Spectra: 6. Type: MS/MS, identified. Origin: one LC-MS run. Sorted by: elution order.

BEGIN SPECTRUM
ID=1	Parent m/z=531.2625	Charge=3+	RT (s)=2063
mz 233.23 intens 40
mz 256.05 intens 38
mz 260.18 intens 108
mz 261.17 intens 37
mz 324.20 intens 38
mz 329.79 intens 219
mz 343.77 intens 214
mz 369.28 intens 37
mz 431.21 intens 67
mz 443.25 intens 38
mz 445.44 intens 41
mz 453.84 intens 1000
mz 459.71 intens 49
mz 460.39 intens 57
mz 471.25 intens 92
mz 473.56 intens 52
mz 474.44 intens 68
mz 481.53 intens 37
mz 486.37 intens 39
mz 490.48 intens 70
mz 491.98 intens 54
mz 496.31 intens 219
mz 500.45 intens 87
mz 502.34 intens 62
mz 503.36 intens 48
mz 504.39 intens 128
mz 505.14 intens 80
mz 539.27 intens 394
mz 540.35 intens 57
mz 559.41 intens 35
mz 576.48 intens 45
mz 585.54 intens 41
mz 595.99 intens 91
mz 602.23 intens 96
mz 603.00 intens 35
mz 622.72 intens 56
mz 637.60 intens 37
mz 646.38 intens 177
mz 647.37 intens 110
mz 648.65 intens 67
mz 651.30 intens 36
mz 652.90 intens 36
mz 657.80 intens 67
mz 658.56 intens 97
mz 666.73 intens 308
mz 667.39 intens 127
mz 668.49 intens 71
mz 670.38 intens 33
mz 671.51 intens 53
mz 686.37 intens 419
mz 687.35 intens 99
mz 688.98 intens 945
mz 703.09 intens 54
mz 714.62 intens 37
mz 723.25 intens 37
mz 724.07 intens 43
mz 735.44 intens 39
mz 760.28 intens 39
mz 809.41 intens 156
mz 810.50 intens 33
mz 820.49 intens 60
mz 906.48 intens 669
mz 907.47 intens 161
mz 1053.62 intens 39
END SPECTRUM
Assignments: y2 260.18; b6^2 343.77; y7^2 453.84; b5 539.27; b5 M+1 540.35; y9^2 595.99; b10^2 602.23; y5 646.38; b11^2 666.73; b6 686.37; b6 M+1 687.35; y11^2 688.98; y6 809.41; y6 M+1 810.50; y7 906.48; y7 M+1 907.47; y8 1053.62
Possible sequences: {"SKGEHFPYEQEIK": "very high, 99%"}
Modified residues: none | Calculated monoisotopic mass: 1590.7678 Da

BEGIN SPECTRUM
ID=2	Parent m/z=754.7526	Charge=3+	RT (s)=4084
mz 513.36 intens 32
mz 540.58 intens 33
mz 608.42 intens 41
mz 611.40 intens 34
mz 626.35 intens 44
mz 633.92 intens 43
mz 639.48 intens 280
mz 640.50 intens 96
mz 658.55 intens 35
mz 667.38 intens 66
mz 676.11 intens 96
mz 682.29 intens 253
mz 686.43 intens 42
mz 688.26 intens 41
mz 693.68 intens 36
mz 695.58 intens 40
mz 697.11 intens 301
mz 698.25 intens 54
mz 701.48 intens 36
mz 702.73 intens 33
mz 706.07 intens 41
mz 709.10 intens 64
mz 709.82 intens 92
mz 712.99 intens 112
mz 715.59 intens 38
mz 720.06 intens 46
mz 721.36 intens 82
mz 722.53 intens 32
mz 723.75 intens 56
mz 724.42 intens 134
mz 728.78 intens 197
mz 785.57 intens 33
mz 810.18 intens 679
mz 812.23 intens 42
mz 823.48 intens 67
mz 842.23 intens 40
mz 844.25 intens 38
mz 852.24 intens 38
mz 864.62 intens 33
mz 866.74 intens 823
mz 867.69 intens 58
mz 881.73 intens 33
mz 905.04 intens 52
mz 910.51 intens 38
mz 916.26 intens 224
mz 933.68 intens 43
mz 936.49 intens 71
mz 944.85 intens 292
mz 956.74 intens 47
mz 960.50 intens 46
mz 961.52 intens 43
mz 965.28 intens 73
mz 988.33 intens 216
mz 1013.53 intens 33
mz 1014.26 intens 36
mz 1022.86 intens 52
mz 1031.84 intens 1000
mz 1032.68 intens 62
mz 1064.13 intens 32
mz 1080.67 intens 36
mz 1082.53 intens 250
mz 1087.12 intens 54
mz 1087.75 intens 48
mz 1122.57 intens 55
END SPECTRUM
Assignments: y10^2 639.48; b13^2 or y18-18^3 682.29; y11^2 697.11; y13^2 810.18; y14^2 866.74; y15^2 916.26; y16^2 944.85; y17^2 or b18^2 988.33; y18^2 1031.84; y19^2 or b11-17 1082.53
Possible sequences: {"VTSSGVLLLDNYTDRIQVLR": "high, 90%"}
Modified residues: none | Calculated monoisotopic mass: 2261.2379 Da

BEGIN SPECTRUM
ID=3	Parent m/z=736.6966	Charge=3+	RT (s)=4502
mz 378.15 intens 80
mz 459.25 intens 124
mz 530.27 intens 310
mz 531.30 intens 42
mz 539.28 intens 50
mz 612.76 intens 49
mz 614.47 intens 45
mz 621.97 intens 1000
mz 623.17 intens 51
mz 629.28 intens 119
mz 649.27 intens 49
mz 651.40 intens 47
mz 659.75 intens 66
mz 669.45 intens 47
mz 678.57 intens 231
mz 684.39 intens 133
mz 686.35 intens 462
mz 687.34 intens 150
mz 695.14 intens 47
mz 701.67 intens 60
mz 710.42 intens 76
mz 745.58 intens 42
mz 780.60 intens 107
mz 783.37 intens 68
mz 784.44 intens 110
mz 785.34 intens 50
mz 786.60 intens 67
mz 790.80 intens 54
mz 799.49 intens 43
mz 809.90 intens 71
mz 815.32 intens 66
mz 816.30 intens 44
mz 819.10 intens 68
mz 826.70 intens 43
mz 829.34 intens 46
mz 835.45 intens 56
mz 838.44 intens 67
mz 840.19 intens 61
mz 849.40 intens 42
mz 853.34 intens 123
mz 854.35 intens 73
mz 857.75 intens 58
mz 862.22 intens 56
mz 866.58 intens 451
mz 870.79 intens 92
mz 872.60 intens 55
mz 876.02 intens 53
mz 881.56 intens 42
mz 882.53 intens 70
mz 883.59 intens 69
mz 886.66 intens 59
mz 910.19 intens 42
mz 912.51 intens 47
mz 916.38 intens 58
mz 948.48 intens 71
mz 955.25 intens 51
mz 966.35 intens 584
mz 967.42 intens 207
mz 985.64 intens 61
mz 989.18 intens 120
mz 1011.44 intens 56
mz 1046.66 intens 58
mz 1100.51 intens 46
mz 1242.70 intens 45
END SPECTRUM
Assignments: b3 378.15; y4 459.25; y5 530.27; y5 M+1 531.30; y12^2 621.97; y6 629.28; b6 649.27; y13^2 678.57; y7 686.35; y7 M+1 687.34; y15^2 780.60; y8 799.49; b8 853.34; b8 M+1 854.35; y17^2 866.58; b9 966.35; b9 M+1 967.42; b19^2 989.18; y10 1046.66; y12 1242.70
Possible sequences: {"DFDVGDGFIPVC[+57.0215]SLGVAQVGR": "very high, 99%"}
Modified residues: carbamidomethylation on C12 | Calculated monoisotopic mass: 2207.0681 Da

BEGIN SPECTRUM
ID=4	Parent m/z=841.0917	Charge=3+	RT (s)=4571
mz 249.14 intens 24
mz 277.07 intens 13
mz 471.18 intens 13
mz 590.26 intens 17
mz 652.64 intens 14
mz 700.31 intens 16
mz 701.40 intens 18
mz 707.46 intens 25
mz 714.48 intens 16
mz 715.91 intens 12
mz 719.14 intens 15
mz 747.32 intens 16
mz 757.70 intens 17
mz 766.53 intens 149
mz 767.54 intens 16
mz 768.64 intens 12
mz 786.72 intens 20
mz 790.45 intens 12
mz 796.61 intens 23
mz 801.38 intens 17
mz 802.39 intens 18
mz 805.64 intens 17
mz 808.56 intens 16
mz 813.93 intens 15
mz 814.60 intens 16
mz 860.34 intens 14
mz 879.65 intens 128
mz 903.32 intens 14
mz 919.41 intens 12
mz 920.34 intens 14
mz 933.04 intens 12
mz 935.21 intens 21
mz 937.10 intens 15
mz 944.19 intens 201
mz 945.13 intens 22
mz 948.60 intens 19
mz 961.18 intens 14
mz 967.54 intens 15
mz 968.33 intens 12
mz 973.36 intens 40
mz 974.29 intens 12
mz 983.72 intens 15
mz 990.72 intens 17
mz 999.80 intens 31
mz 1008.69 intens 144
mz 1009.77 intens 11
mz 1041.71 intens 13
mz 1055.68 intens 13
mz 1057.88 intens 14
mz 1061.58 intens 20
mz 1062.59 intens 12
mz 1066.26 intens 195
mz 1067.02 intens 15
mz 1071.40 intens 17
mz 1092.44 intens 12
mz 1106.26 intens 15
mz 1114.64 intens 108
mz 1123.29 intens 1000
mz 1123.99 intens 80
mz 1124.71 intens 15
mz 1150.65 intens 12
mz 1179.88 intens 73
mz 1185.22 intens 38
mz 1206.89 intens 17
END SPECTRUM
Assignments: a2 249.14; y13^2 766.53; y20^3 786.72; y15^2 879.65; y16-18^2 935.21; y16^2 944.19; b8-17 973.36; b8-17 M+1 974.29; y17^2 1008.69; y9 1061.58; y9 M+1 1062.59; y18^2 1066.26; b19-18^2 or y19-17^2 1114.64; y19^2 1123.29; b19^2 1123.99; y20^2 1179.88
Possible sequences: {"YLNDEELITQQLNDLEKSVEK": "very high, 99%"}
Modified residues: none | Calculated monoisotopic mass: 2520.2595 Da

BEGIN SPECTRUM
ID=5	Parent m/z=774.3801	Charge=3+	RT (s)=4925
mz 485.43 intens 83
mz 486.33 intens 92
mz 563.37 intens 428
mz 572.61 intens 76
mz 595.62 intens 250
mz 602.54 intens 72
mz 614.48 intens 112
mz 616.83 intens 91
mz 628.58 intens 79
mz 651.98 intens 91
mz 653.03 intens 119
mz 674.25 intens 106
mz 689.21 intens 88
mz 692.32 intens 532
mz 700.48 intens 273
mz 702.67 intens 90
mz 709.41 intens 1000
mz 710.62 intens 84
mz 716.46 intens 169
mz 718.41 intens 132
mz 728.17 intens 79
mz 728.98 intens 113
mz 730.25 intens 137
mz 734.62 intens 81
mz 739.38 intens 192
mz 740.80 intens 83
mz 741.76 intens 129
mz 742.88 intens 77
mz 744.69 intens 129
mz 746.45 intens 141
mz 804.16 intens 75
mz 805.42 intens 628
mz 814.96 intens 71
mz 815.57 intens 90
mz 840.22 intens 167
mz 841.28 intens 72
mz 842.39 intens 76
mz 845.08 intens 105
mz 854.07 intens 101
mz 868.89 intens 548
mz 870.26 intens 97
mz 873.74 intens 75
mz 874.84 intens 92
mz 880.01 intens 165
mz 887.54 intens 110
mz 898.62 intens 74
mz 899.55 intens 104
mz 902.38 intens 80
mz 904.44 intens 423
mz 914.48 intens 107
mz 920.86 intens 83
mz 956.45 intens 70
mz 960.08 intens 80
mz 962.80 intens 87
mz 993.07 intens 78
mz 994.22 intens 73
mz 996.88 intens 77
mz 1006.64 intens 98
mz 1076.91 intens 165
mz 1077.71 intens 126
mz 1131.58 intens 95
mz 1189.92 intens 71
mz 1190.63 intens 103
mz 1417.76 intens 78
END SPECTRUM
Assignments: b4-17 486.33; y4 563.37; b11^2 653.03; y5 692.32; b12-18^2 700.48; b12^2 709.41; y6 805.42; b14^2 815.57; b15^2 880.01; y7 904.44; b16^2 960.08; y9 1131.58; b10 1190.63; b12 1417.76
Possible sequences: {"QNLFQEEGMINLVLEC[+57.0215]IDR": "high, 90%"}
Modified residues: carbamidomethylation on C16 | Calculated monoisotopic mass: 2320.1192 Da

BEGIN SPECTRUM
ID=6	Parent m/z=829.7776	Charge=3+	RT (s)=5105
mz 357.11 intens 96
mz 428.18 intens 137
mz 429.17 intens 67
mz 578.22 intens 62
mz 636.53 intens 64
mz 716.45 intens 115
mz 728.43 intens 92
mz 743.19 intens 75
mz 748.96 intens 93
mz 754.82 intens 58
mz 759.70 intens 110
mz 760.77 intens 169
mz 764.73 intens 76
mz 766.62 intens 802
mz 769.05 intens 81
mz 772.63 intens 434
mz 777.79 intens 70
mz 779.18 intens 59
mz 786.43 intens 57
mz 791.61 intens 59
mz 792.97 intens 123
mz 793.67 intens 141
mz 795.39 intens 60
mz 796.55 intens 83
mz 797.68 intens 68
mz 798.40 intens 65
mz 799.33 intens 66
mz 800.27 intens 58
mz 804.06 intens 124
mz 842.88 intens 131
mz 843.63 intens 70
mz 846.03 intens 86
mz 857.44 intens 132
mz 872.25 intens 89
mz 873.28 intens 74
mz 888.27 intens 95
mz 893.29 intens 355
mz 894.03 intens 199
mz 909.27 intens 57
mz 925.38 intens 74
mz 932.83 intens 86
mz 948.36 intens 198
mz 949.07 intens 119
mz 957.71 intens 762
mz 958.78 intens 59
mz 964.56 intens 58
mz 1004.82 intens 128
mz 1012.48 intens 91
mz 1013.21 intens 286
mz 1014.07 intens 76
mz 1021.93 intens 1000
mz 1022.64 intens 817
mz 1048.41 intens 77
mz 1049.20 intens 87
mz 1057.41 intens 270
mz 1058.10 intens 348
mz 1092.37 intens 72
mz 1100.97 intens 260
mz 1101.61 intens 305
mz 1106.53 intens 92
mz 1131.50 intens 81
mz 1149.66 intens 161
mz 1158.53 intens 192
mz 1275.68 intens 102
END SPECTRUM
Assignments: b3-18 357.11; b4-18 428.18; b13^2 759.70; y14^2 792.97; y15^2 842.88; y8 857.44; y16^2 893.29; b16^2 894.03; y18^2 1021.93; y19^2 1057.41; y20^2 1100.97
Possible sequences: {"[+42.0106]-MNSAEQTVTWLITLGVLESPKK": "high, 90%"}
Modified residues: acetylation on the N-terminus | Calculated monoisotopic mass: 2486.3091 Da

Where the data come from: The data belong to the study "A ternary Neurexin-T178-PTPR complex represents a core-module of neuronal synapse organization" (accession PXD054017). The study's record names Mus musculus and Rattus norvegicus. Proteolysis: trypsin. Fragment tolerance: 0.5 m/z.